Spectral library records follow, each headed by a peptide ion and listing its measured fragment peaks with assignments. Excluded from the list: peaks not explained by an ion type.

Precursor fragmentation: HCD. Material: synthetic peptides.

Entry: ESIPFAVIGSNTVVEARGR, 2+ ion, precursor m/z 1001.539
120.081 [11] imm. F
175.119 [15] y1
199.071 [14] b2-H2O
217.081 [17] b2
217.134 [34] internal PF-CO
232.140 [11] y2
245.128 [50] internal PF
312.157 [16] b3-H2O
316.165 [100] internal PFA
388.238 [6] y3
415.234 [29] internal PFAV
442.254 [7] y4-NH3
459.279 [18] y4
573.307 [6] y11++
627.314 [6] b6-H2O
714.895 [8] y14++
828.459 [8] y16-NH3++
836.960 [54] y16++
937.029 [6] y18++
983.514 [6] b10-H2O
984.520 [9] y9-NH3
992.542 [14] precursor-H2O++
1071.568 [11] y10-NH3
1088.595 [7] y10
1128.571 [36] y11-NH3
1145.602 [23] y11
1241.660 [25] y12-NH3
1258.694 [18] y12
1340.735 [8] y13-NH3
1411.758 [9] y14-NH3
1655.896 [8] y16-NH3
Match confidence: 99%

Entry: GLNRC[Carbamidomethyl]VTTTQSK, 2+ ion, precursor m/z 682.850
101.070 [16] imm. Q
129.102 [55] y1-H2O
130.086 [20] y1-NH3
143.117 [9] a2
147.113 [42] y1
216.097 [10] internal QS
216.134 [27] y2-H2O
234.145 [100] y2
344.192 [22] y3-H2O
345.179 [34] y3-NH3
362.203 [25] y3
441.259 [10] b4
442.721 [9] b8-H2O++
463.250 [22] y4
493.248 [11] b9-H2O++
564.296 [18] y5
597.803 [9] y10++
665.344 [42] y6
672.359 [19] a6
673.854 [51] precursor-H2O++
674.347 [75] precursor-NH3++
700.360 [46] b6
783.390 [11] b7-H2O
784.366 [10] b7-NH3
801.388 [34] b7
884.449 [9] b8-H2O
902.453 [41] b8
924.443 [13] y8
975.506 [23] a9
985.487 [26] b9-H2O
1003.508 [58] b9
1103.561 [31] a10
1131.558 [64] b10
1190.590 [16] a11
1218.604 [27] b11
Match confidence: 99%

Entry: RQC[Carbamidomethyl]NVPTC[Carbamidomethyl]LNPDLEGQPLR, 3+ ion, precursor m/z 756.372
133.043 [18] imm. C(cam)
175.120 [51] y1
385.253 [16] y3
512.779 [16] y9++
559.241 [14] b4
570.330 [21] y5
613.289 [12] b10-H2O++
630.316 [32] a5
658.304 [53] b5
699.377 [17] y6
747.867 [17] y13-H2O++
812.454 [33] y7
856.418 [18] b7
927.476 [21] y8
988.441 [18] a8
1016.442 [16] b8
1024.541 [100] y9
1138.586 [29] y10
1243.555 [31] b10
Match confidence: 99%